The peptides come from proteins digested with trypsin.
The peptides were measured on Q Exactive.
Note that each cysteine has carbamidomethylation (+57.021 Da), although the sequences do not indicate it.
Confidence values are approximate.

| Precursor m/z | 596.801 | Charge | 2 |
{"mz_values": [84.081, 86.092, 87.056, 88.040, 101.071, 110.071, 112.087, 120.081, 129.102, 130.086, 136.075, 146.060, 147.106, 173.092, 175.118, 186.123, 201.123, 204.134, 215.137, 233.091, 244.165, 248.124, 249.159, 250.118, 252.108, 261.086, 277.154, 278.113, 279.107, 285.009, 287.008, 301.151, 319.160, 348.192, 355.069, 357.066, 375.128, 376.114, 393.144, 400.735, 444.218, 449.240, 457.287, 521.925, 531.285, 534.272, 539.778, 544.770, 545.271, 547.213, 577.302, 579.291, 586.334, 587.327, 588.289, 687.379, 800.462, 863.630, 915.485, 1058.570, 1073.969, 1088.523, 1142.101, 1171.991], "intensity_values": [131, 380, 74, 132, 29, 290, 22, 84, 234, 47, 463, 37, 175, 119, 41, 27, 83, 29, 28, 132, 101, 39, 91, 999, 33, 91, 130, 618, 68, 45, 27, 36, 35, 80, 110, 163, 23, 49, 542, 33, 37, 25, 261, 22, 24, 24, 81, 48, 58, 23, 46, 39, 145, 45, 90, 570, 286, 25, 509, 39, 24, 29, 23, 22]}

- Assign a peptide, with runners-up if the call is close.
  NYDITEGRPK
Conf.: 0.99

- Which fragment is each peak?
  84.081 K-NH3 immonium | 87.056 a1 | 88.040 D immonium | 112.087 R-NH3 immonium | 129.102 y1-H2O | 130.086 y1-NH3 | 136.075 Y immonium | 215.137 int IT | 244.165 y2 | 250.118 a2 | 261.086 b2-NH3 | 278.113 b2 | 375.128 b3-H2O | 376.114 b3-NH3 | 393.144 b3 | 400.735 y7 2+ | 444.218 int TEGR | 449.240 y8-H2O 2+ | 457.287 y4 | 539.778 y9 2+ | 586.334 y5 | 588.289 prec-NH3 2+ | 687.379 y6 | 800.462 y7 | 915.485 y8